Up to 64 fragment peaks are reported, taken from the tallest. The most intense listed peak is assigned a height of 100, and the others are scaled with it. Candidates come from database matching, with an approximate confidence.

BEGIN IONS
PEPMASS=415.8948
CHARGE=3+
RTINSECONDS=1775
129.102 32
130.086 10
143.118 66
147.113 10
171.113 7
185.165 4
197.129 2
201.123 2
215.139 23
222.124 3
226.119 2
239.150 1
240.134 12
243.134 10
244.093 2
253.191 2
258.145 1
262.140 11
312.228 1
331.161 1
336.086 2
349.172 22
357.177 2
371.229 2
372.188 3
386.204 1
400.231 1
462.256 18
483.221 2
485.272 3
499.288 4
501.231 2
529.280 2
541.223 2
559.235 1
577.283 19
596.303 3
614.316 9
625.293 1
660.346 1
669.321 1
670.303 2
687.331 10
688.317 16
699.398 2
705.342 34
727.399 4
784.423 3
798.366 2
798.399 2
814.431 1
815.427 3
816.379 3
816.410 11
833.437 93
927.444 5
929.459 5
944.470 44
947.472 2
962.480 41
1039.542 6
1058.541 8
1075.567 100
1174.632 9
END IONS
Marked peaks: 147.11 = y1 +K, 262.14 = y2 +D, 349.17 = y3 +S, 462.26 = y4 +I, 577.28 = y5 +D, 705.34 = y6 +Q, 833.44 = y7 +K, 962.48 = y8 +E, 1075.57 = y9 +L, 1174.63 = y10 +V, 171.11 = b2 +AV, 784.42 = b7, 129.10 = y1-H2O, 130.09 = y1-NH3, 331.16 = y3-H2O, 687.33 = y6-H2O, 688.32 = y6-NH3, 815.43 = y7-H2O, 816.41 = y7-NH3, 944.47 = y8-H2O, 1058.54 = y9-NH3, 529.28 = y9-H2O^2+, 143.12 = a2, 201.12 = int(IS), 215.14 = int(LE-CO), 240.13 = int(EK-H2O), 243.13 = int(LE), 244.09 = int(QD), 258.15 = int(EK), 357.18 = int(QDI), 371.23 = int(LEK), 372.19 = int(KQD), 386.20 = int(EKQ), 485.27 = int(KQDI), 499.29 = int(LEKQ), 501.23 = int(EKQD)
Peptide: AVLEKQDISDK (very strong)
Elemental formula: C53H92N14O20
Error: +1.1 ppm
Explained intensity: 90%
Bond coverage: 10 of 10
Protein match: Calcium-binding protein 39 (CAB39, Q9Y376)
Location: 24-34
Species: Homo sapiens
Order taken from the database: none

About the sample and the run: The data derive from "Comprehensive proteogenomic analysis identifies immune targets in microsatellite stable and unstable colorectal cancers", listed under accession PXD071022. Source species: Homo sapiens. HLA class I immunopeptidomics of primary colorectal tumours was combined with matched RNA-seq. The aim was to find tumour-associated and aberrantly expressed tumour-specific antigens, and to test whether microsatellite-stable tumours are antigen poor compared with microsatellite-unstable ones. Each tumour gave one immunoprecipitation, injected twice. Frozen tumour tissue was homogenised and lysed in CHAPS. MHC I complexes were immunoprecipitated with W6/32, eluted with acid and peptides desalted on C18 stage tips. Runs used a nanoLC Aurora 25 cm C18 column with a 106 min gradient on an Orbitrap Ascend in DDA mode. Recorded for this sample: material: primary tumor tissue (colon); clinical group: colorectal adenocarcinoma; extract: HLA class I peptides (W6/32 immunoprecipitation). A protease was not used on the sample before the peptides were measured. Spectra were acquired on Orbitrap Ascend.